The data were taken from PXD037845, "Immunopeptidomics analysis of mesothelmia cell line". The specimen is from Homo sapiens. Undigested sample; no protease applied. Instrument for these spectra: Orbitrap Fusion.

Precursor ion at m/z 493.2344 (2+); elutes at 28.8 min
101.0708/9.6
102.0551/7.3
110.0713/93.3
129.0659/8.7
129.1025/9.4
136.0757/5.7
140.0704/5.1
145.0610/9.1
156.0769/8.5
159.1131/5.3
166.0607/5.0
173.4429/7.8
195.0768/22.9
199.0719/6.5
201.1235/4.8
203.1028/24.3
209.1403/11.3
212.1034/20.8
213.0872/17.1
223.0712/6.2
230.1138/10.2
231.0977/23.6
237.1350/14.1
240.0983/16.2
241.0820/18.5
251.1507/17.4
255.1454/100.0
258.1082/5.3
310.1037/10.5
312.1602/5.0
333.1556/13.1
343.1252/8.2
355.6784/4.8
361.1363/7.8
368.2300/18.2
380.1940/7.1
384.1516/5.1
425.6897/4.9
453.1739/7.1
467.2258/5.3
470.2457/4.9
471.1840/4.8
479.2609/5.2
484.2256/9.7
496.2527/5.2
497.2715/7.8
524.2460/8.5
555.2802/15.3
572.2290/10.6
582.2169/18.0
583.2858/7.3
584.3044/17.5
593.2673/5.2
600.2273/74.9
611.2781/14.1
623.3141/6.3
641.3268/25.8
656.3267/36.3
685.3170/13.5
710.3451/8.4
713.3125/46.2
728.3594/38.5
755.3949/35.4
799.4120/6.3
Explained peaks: 255.15 [y(2)], 368.23 [y(3)], 497.27 [y(4)], 584.30 [y(5)], 641.33 [y(6)], 728.36 [y(7)], 258.11 [b(2)], 237.14 [y(2)-18], 479.26 [y(4)-18], 623.31 [y(6)-18], 312.16 [y(6)-18^2+], 710.35 [y(7)-18], 355.68 [y(7)-18^2+], 240.10 [b(2)-18], 241.08 [b(2)-17], 384.15 [b(4)-18], 471.18 [b(5)-18], 600.23 [b(6)-18], 713.31 [b(7)-18], 425.69 [b(8)-18^2+], 101.07 [a(1)], 230.11 [a(2)], 484.23 [precursor-18^2+], 145.06 [int SG], 251.15 [int IH], 361.14 [int ESGS], 380.19 [int EIH], 467.23 [int SEIH], 102.06 [imm. E], 110.07 [imm. H]
Match: QESGSEIHV
Estimated probability: 99%
Mods: none
Calculated monoisotopic mass: 984.4512 Da
Precursor mass error: +3.0 ppm
Explained intensity: 59%
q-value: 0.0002
Taxon: Homo sapiens
Precursor neutral mass: 984.454 Da
Residues the ladder does not order: Q1-E2, H8-V9